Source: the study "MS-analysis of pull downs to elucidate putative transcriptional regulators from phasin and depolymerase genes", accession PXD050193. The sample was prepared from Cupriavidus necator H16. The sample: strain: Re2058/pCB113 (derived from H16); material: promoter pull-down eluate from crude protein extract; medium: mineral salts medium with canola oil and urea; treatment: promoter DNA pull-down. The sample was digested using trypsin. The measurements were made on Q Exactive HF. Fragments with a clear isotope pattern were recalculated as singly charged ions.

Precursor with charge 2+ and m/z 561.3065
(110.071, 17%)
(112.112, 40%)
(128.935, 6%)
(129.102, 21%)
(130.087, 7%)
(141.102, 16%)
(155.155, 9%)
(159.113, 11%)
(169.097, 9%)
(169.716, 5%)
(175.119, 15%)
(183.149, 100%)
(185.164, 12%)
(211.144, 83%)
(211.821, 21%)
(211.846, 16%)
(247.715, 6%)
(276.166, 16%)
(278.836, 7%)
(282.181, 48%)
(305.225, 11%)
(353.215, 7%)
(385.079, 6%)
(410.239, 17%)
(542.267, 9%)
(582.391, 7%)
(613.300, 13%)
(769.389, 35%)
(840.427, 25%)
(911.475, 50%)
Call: (+26)-LAAAGVAHETR
Estimated probability: 90%
Lower-ranked matches: none in contention
Theoretical neutral mass: 1120.5989 Da
Share of listed intensity explained: 74%
Bond coverage: 8 of 10
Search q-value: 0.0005
From protein: Universal stress protein (H16_A3519, Q0K5Z3)
Location: 79-89
Species: Cupriavidus necator
Observed mass: 1120.598 Da
Marked peaks:
(110.071, 17%) "imm H"
(112.112, 40%) "a1"
(128.935, 6%) "n/a"
(129.102, 21%) "n/a"
(130.087, 7%) "n/a"
(141.102, 16%) "n/a"
(155.155, 9%) "n/a"
(159.113, 11%) "n/a"
(169.097, 9%) "n/a"
(169.716, 5%) "n/a"
(175.119, 15%) "y1"
(183.149, 100%) "a2"
(185.164, 12%) "n/a"
(211.144, 83%) "b2"
(211.821, 21%) "n/a"
(211.846, 16%) "n/a"
(247.715, 6%) "n/a"
(276.166, 16%) "y2"
(278.836, 7%) "n/a"
(282.181, 48%) "b3"
(305.225, 11%) "n/a"
(353.215, 7%) "b4"
(385.079, 6%) "n/a"
(410.239, 17%) "b5"
(542.267, 9%) "y4"
(582.391, 7%) "n/a"
(613.300, 13%) "y5"
(769.389, 35%) "y7"
(840.427, 25%) "y8"
(911.475, 50%) "y9"